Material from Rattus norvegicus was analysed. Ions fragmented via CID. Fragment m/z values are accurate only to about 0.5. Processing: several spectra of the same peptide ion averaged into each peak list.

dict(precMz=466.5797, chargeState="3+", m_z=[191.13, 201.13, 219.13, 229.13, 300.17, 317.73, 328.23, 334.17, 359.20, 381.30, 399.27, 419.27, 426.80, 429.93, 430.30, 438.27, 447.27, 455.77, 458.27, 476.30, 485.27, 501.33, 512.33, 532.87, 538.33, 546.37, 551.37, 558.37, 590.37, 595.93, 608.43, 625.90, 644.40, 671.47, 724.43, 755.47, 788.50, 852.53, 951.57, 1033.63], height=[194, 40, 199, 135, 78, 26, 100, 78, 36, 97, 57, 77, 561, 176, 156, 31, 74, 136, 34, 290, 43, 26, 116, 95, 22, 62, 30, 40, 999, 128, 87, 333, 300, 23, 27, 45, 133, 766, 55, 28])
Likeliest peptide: FADIVPM[Oxidation]NLPHK (confidence 99%)
PTMs: oxidation on M7; Elemental formula: C64H100N16O17S; Theoretical neutral mass: 1396.7173 Da; Intensity explained: 71%; Protein match: Cytochrome P450 2D3 (Cyp2d3, P12938); Location: 369-380; Species: Rattus norvegicus; Residues the ladder does not order: N8-L9, P10-K12
Peak labels:
m/z 191.13: y3²⁺ or a2
m/z 201.13: b2-H2O
m/z 219.13: b2
m/z 334.17: b3
m/z 381.30: y3
m/z 419.27: a4
m/z 426.80: y7²⁺
m/z 430.30: b4-NH3
m/z 447.27: b4
m/z 476.30: y8²⁺
m/z 532.87: y9²⁺
m/z 546.37: b5
m/z 590.37: y10²⁺ or y5-H2O
m/z 608.43: y5
m/z 625.90: y11²⁺
m/z 755.47: y6
m/z 852.53: y7
m/z 951.57: y8